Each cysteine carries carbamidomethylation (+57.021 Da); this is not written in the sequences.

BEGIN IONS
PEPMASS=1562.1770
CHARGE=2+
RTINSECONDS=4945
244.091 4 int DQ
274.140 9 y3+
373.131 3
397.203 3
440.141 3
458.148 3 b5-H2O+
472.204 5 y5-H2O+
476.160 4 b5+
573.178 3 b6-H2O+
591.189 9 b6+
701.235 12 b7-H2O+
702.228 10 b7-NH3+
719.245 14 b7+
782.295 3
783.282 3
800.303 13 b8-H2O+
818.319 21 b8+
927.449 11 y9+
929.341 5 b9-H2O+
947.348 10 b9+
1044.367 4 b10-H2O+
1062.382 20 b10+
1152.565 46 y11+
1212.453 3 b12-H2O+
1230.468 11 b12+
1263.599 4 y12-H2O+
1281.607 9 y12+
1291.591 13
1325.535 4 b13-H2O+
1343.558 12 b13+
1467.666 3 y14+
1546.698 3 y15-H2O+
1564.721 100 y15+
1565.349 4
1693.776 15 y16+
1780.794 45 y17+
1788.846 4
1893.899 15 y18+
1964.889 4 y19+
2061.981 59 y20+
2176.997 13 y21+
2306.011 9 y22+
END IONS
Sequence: DGSSEDQVEDPALSEPGEEPQRPSPSEPGT
Certainty: 99%
Could also be: none found
Modified residues: none
Elemental formula: C127H195N35O57
Precursor mass error: -1.3 ppm
Explained intensity: 93%
Cleavages seen: 16 of 29
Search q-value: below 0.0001
Precursor neutral mass: 3122.339 Da

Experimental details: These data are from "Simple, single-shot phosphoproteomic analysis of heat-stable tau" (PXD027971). Organisms in this study: Macaca mulatta and Rattus norvegicus. Recorded for this sample: material: dorsolateral prefrontal cortex; time: 15.5 years of age; age group: young; extract: heat-stable fraction, total lysate (unenriched). The peptides result from digestion with trypsin. Source instrument: Q Exactive.